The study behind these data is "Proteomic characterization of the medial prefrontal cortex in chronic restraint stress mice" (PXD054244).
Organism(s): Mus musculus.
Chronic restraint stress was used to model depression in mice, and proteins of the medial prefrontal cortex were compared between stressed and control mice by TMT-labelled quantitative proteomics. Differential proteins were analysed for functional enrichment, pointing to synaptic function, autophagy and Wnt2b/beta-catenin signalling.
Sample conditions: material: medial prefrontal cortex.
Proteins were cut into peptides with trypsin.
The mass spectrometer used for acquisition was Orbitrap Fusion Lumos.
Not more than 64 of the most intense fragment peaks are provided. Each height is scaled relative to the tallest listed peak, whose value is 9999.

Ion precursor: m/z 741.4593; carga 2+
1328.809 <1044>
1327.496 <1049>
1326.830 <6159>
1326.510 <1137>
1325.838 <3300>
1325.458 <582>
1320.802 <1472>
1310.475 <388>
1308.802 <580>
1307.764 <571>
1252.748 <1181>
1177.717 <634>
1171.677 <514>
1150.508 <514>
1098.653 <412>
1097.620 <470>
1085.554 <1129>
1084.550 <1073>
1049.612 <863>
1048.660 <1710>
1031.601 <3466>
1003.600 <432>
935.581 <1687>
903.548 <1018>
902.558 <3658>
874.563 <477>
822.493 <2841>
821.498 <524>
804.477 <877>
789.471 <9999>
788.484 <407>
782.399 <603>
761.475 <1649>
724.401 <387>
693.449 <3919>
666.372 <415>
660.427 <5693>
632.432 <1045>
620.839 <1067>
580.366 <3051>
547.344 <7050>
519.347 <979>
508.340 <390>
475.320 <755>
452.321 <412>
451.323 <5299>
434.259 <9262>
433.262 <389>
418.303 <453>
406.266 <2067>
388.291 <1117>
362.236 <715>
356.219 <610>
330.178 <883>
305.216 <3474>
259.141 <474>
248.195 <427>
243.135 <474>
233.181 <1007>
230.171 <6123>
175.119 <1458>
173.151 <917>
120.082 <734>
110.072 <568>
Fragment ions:
* 243.135 = int(LE)
* 305.216 = tag ion
* 356.219 = int(LLE)
* 406.266 = a1
* 434.259 = b1
* 451.323 = y1
* 519.347 = a2
* 547.344 = b2
* 580.366 = y2
* 632.432 = a3
* 660.427 = b3
* 693.449 = y3
* 761.475 = a4
* 789.471 = b4
* 804.477 = y4-H2O
* 822.493 = y4
* 874.563 = a5
* 902.558 = b5
* 935.581 = y5
* 1003.600 = a6
* 1031.601 = b6
* 1048.660 = y6
Hits:
1. (+304.21)-ELLELEK(+304.21) [almost certain]
Chemical formula: C55[13C]14H118N10[15N]4O20 | Monoisotopic mass: 1480.8998 Da | Error: +2.9 ppm | Matched intensity: 61% | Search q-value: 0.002 | Observed mass: 1480.904 Da | Residues the ladder does not order: none